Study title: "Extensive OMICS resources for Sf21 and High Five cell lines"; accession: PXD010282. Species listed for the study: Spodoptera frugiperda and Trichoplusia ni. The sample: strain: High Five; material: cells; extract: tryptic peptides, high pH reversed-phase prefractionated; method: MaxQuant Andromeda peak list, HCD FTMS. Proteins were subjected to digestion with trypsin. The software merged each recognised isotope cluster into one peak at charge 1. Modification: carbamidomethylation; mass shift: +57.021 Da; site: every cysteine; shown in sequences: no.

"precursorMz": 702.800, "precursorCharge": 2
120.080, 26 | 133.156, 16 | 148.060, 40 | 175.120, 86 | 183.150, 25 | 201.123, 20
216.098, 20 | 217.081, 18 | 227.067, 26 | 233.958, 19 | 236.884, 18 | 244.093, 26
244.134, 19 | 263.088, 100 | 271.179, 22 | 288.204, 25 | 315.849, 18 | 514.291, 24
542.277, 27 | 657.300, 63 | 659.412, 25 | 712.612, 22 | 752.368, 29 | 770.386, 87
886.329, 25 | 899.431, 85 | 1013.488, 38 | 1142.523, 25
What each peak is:
148.060,y1
263.088,y2
542.277,b5
657.300,b6
770.386,b7
899.431,b8
1013.488,b9
1142.523,b10
752.368,b7-18
216.098,EN-28 internal
244.093,EN internal
120.080,immonium F
Peptide candidates:
#1 FGSHIN(deam)LENEDE (prob. 0.98)
Calculated mass: 1403.5841 Da | Intensity explained: 58% | Cleavages seen: 7 of 11 | Protein match: Prefoldin subunit 4 (LOC113495966, A0A7E5VQZ9) | Protein positions: 124-135 | Organism: Trichoplusia ni | Measured neutral mass: 1403.585 Da | Residues the ladder does not order: F1-I5